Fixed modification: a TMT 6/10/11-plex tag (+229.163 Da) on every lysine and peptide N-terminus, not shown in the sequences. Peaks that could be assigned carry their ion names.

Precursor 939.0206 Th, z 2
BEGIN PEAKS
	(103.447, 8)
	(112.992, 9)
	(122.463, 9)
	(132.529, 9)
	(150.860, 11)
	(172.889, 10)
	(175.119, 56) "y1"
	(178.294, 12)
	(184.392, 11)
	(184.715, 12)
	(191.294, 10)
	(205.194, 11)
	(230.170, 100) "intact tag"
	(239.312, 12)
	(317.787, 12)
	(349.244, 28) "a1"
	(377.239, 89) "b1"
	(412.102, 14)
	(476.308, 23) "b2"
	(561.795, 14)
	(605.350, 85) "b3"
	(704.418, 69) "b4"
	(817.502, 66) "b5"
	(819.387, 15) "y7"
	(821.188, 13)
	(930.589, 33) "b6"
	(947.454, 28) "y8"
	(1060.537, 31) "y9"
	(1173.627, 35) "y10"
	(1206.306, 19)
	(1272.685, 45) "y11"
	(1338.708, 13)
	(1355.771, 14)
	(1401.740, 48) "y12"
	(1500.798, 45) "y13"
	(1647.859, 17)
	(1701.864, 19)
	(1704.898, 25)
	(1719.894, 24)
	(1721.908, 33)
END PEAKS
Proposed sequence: FVEVLLQNNTLSDR
How sure: high, 99%
Other contenders: -
Calculated mass: 1876.0257 Da; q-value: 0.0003; Measured neutral mass: 1876.027 Da

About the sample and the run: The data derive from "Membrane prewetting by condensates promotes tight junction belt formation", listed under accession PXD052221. The sample was prepared from Canis lupus familiaris. Sample conditions: strain: MDCK-II. Enzyme used for proteolysis: trypsin. Data acquired on Orbitrap Fusion Lumos.